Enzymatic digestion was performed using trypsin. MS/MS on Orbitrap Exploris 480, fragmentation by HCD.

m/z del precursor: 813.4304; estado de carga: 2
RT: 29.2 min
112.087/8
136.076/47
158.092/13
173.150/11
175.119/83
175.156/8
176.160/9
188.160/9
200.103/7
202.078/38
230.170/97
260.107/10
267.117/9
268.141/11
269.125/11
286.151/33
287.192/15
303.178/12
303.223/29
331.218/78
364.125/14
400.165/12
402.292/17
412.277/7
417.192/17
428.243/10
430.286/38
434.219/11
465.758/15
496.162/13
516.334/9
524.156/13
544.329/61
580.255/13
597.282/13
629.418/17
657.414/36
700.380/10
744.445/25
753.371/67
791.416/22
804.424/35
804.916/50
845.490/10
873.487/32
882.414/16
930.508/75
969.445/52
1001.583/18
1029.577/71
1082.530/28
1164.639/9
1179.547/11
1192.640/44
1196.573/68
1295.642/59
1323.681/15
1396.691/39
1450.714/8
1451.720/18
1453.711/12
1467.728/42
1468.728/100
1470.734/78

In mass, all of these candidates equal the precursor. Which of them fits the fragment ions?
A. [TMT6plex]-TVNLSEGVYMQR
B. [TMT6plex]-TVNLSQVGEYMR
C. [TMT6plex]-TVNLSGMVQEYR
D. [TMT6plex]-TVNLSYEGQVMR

Option A: [TMT6plex]-TVNLSEGVYMQR.

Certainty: very strong
Marked peaks: 175.119 [y1] | 303.178 [y2] | 434.219 [y3] | 597.282 [y4] | 753.371 [y6] | 882.414 [y7] | 969.445 [y8] | 1082.530 [y9] | 1196.573 [y10] | 1295.642 [y11] | 331.218 [b1] | 430.286 [b2] | 544.329 [b3] | 657.414 [b4] | 744.445 [b5] | 873.487 [b6] | 930.508 [b7] | 1029.577 [b8] | 1192.640 [b9] | 1323.681 [b10] | 158.092 [y1-NH3] | 286.151 [y2-NH3] | 417.192 [y3-NH3] | 580.255 [y4-NH3] | 1179.547 [y10-NH3] | 412.277 [b2-H2O] | 303.223 [a1] | 402.292 [a2] | 516.334 [a3] | 629.418 [a4] | 845.490 [a6] | 1001.583 [a8] | 1164.639 [a9] | 804.424 [precursor-H2O++] | 804.916 [precursor-NH3++] | 260.107 [internal-MQ] | 112.087 [imm(R-NH3)] | 136.076 [imm(Y)] | 230.170 [cleaved tag]